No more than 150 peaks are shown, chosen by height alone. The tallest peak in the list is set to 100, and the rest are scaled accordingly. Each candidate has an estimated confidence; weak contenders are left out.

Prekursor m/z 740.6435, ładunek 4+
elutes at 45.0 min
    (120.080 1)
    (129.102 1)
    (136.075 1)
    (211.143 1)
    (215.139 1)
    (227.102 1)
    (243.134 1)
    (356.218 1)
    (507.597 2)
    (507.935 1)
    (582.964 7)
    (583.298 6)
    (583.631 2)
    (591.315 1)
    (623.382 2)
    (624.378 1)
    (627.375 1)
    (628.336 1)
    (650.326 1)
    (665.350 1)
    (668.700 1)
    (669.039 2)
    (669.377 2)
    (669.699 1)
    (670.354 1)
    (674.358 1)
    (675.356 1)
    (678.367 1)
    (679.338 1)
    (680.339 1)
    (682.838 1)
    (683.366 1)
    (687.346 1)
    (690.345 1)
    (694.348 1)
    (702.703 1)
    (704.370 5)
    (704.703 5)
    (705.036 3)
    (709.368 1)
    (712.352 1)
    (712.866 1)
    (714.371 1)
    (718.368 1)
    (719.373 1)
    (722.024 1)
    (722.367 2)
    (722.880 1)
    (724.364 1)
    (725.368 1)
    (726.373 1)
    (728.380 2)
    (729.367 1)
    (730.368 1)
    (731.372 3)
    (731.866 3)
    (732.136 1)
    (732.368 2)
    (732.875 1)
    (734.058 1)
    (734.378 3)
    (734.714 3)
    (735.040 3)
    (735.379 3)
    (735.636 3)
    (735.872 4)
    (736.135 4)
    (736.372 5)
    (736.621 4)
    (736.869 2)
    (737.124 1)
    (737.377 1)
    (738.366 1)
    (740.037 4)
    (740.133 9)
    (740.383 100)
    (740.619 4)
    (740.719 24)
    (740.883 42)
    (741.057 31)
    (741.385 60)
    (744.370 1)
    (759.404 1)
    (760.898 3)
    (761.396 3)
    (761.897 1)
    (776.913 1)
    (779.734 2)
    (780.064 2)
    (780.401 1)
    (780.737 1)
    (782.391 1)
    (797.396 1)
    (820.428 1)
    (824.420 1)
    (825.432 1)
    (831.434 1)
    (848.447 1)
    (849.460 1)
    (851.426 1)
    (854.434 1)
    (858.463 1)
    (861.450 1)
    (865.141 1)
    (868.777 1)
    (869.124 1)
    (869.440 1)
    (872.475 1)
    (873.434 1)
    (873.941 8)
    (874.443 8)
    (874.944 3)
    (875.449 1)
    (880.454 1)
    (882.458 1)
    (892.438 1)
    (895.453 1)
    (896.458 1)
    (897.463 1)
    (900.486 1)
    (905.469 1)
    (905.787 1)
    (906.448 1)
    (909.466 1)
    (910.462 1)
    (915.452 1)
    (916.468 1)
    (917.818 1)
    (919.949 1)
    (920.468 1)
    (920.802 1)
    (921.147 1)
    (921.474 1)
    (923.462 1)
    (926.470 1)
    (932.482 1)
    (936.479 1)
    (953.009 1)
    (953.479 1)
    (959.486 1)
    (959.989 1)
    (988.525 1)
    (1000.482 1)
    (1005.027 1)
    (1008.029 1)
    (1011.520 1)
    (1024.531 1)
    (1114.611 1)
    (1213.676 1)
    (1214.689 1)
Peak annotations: 760.898 y(15)^2, 507.597 y(15)^3, 873.941 y(17)^2, 582.964 y(17)^3, 923.462 y(18)^2, 704.370 y(21)^3, 779.734 y(23)^3, 243.134 b(2), 356.218 b(3), 623.382 b(6), 849.460 b(8), 1114.611 b(11), 1213.676 b(12), 215.139 a(2), 736.135 p-H2O^4, 591.315 internal PAVPEP, 507.935 y(15)^3 iso1, 583.298 y(17)^3 iso1, 583.631 y(17)^3 iso2, 704.703 y(21)^3 iso1, 705.036 y(21)^3 iso2, 761.396 y(15)^2 iso1, 761.897 y(15)^2 iso2, 780.064 y(23)^3 iso1, 780.401 y(23)^3 iso2, 780.737 y(23)^3 iso3, 874.443 y(17)^2 iso1, 874.944 y(17)^2 iso2, 875.449 y(17)^2 iso3, 1214.689 b(12) iso1
Match: LELPAVPEPPAVPEPPEGLDSGSGKAHLR (confidence 0.90)
Formula: C132H211N35O42 | Calculated monoisotopic mass: 2958.5451 Da | Share of listed intensity explained: 16% | Cleavages seen: 7 of 28 | Neutral mass: 2958.545 Da

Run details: Sample details: run type: standard. Ions fragmented via HCD. Source: synthetic peptides.